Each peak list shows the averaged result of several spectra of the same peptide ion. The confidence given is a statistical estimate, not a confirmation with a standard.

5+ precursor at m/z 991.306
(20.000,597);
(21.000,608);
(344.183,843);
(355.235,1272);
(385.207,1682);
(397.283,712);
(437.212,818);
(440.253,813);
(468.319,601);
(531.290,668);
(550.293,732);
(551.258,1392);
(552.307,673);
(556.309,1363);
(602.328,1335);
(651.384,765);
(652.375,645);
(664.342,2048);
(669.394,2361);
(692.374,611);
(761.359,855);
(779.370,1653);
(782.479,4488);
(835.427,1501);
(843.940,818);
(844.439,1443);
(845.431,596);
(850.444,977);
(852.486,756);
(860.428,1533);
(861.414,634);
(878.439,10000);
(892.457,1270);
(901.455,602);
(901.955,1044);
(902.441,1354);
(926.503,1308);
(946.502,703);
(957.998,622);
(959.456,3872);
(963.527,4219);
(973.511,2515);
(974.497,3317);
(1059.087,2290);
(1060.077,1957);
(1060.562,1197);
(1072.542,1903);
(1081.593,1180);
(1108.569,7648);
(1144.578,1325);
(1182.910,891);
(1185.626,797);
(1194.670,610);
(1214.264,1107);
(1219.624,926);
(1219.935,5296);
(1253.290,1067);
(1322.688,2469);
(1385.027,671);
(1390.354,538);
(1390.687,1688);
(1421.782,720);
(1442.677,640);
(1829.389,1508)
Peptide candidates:
* IAVASNIPSDIVPNC[+57.0215]TVVDLSGQILC[+57.0215]PGFIDQHVHLIGGGGEAGPTTR (prob. 0.90)
Modified residues: carbamidomethylation on C15 and carbamidomethylation on C26
Elemental formula: C215H347N61O69S2
Order not fixed by the main ion series: I1-A4, S5-N6, P8-I11, V12-C26, P27-F29, Q32-V34, G39-E42, G44-R48
Annotated peaks: 531.290 y5; 602.328 y6; 902.441 y10; 959.456 y11; 1072.542 y12; 1185.626 y13; 1322.688 y14; 843.940 y17++; 901.455 y18++; 957.998 y19++; 1108.569 y22++; 355.235 b4; 556.309 b6; 669.394 b7; 1081.593 b11; 835.427 y17-NH3++; 651.384 b7-H2O; 652.375 b7-NH3; 844.439 y17++ iso1; 901.955 y18++ iso1

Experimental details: The sample analysed here came from Escherichia coli. MS/MS fragmentation: HCD.